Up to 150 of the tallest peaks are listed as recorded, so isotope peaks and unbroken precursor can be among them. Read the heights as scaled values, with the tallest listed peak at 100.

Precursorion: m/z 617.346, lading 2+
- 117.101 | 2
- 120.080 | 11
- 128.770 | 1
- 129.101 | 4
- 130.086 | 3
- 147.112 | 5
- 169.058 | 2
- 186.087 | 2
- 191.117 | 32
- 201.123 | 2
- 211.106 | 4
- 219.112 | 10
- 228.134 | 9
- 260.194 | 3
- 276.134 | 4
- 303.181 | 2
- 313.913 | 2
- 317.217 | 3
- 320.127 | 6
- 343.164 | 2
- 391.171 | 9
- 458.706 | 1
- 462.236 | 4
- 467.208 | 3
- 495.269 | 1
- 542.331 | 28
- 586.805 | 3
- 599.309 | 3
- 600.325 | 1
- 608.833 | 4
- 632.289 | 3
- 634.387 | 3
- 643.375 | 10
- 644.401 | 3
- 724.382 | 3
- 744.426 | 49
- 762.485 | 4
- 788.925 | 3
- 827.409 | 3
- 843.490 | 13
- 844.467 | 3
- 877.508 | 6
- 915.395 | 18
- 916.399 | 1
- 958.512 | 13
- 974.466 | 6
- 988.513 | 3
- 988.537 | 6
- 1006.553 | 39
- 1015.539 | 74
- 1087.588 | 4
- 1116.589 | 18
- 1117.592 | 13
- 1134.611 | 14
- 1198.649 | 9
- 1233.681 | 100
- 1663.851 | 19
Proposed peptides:
  VQEDKLNFLK (secure)
Mods: none | Elemental formula: C56H92N14O17 | Monoisotopic mass: 1232.6765 Da | Intensity explained: 42% | Backbone bonds with an ion: 8 of 9 | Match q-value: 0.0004 | Taxon: Drosophila melanogaster | Stretches of unproven order: L6-N7
What each peak is:
120.080,F immonium
129.101,y(1)-H2O+
130.086,y(1)-NH3+
147.112,y(1)+
211.106,b(2)-NH3+
228.134,b(2)+
260.194,y(2)+
495.269,y(8)-NH3++
608.833,prec-NH3++
634.387,y(5)+
762.485,y(6)+
827.409,b(7)+
877.508,y(7)+
988.537,y(8)-H2O+
1006.553,y(8)+
1087.588,b(9)+
1116.589,y(9)-H2O+
1117.592,y(9)-H2O+ 13C
1134.611,y(9)+
1233.681,prec+
Another precursor seems to contribute: AFGDVTTPQGLK, charge 2, m/z 617.33; its peaks: b(2)+ 219.112, b(3)+ 276.134, y(3)+ 317.217, y(5)+ 542.331, y(6)+ 643.375, y(7)+ 744.426, y(8)+ 843.490, y(9)+ 958.512, y(10)+ 1015.539

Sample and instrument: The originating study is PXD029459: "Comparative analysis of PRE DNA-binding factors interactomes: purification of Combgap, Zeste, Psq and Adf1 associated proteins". The specimen is from Drosophila melanogaster. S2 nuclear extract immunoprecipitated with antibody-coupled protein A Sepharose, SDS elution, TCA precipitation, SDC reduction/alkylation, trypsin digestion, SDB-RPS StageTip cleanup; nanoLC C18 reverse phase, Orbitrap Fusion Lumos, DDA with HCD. Recorded for this sample: strain: S2 cells; material: nuclear extract; extract: immunoprecipitation eluate. enzyme=trypsin. The measurements were made on Orbitrap Fusion Lumos.